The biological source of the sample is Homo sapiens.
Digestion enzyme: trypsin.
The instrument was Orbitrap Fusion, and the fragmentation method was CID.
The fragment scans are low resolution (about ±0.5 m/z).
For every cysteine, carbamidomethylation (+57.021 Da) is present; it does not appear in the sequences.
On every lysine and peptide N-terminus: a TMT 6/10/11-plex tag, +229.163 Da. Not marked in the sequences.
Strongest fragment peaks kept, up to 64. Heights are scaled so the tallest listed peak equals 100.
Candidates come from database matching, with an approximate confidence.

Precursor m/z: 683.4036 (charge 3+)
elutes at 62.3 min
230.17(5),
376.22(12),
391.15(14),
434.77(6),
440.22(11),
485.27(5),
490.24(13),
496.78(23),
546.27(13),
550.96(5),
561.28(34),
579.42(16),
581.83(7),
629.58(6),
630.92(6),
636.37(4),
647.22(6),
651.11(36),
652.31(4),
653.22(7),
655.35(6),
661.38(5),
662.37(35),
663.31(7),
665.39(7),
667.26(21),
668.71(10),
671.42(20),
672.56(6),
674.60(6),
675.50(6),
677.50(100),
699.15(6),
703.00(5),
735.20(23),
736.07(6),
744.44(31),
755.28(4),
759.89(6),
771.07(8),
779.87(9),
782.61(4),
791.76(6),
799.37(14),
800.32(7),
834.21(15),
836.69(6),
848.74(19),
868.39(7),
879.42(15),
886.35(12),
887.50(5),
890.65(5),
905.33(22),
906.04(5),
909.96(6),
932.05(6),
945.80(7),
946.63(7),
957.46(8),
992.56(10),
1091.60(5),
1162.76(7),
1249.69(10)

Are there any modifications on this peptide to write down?
Modifications to report: none.

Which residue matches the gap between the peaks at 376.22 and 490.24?
They sit 114.02 apart, and that matches asparagine (N) (residue mass 114.04).

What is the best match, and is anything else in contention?
#1 PASPTPVIVASHTANK (99%)

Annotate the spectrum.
[(376.22, "y1+"), (440.22, "b7++"), (485.27, "b3+"), (490.24, "y2+"), (496.78, "b8++"), (546.27, "b9++"), (561.28, "y3+"), (581.83, "b10++"), (655.35, "a5+"), (662.37, "y4+"), (663.31, "y4+ 13C"), (665.39, "b5-H2O+"), (677.50, "prec-H2O+++"), (744.44, "b13++"), (779.87, "b14++"), (782.61, "y13++"), (799.37, "y5+"), (800.32, "y5+ 13C"), (868.39, "y6-H2O+"), (879.42, "b7+"), (886.35, "y6+"), (887.50, "y6+ 13C"), (957.46, "y7+"), (992.56, "b8+"), (1091.60, "b9+"), (1162.76, "b10+"), (1249.69, "b11+")]

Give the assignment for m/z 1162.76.
m/z 1162.76 = b10+; the first 10 residues (PASPTPVIVA), charge 1+.

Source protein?
Coatomer subunit beta' (COPB2, P35606), residues 857 to 872.

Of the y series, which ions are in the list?
y1, y2, y3, y4, y5, y6, y7 and y13.

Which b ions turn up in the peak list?
b3, b7, b8, b9, b10, b11, b13 and b14.